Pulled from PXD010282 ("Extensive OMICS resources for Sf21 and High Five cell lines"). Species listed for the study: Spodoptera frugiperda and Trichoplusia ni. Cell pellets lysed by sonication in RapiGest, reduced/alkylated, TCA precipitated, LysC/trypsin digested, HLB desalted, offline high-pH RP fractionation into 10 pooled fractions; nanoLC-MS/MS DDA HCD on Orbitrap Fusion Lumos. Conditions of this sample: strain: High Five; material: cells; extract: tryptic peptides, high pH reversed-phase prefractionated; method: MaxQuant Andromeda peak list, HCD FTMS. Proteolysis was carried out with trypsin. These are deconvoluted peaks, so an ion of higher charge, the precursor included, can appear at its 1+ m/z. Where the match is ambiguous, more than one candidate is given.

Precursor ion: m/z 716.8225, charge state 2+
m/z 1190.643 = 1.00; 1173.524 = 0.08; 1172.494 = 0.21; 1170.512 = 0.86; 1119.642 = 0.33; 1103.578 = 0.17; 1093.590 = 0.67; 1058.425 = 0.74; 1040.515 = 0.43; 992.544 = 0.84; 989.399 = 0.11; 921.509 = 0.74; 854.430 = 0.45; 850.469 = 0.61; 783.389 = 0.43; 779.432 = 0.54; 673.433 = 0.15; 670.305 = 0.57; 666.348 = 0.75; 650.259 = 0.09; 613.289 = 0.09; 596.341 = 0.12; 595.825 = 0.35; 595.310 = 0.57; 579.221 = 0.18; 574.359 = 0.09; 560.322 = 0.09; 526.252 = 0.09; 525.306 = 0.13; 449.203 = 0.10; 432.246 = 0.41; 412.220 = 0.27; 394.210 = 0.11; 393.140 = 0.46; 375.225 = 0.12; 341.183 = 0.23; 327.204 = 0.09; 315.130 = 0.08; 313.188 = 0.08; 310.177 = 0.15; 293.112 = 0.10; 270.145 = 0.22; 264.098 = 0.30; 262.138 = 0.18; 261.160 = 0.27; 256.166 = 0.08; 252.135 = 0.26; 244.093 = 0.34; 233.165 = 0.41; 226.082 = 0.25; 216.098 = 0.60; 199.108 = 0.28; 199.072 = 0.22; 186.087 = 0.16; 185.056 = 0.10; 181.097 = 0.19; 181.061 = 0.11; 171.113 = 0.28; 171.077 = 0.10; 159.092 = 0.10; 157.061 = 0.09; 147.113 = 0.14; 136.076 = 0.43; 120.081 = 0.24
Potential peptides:
* [Carbamyl]-GYEWAIGSSEYK, 85%
* anything else, 15%
Calculated mass: 1431.6307 Da; Mass error: -0.1 ppm; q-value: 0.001; Protein: Protein DEK (LOC113494226, A0A7E5VIU7); Position in protein: 274-285; Organism: Trichoplusia ni; Precursor neutral mass: 1431.630 Da; Stretches of unproven order: G1-Y2, S9-E10
Fragment matches: y6 = 670.305, b3 = 393.140, y8 = 854.430, Imm-Y = 136.076, y7 = 783.389, y9 = 1040.515, b2 = 264.098, b4 = 579.221, y2 = 310.177, y1 = 147.113, Imm-W = 159.092, b5 = 650.259, y5 = 613.289, y4 = 526.252